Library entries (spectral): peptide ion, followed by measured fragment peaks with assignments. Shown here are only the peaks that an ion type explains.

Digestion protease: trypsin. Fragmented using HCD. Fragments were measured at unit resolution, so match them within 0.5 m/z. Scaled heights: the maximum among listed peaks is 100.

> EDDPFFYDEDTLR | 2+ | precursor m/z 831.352
136.10/40% <Y immonium>;175.12/35% <y1>;217.17/59% <a2>;227.13/30% <b2-H2O>
245.16/40% <b2>;270.22/25% <y2-H2O>;288.18/12% <y2>;342.14/22% <b3-H2O>
360.20/13% <b3>;389.28/30% <y3>;439.18/16% <b4-H2O>;487.30/10% <y4-NH3>
504.32/14% <y4>;633.40/39% <y5>;634.25/8% <y5 13C>;748.42/34% <y6>
749.36/15% <y6 13C>;911.54/100% <y7>;912.52/45% <y7 13C>;1058.62/70% <y8>
1059.62/42% <y8 13C>;1205.66/29% <y9>;1206.64/25% <y9 13C>;1302.81/28% <y10>
1303.74/21% <y10 13C>
Confidence: 99%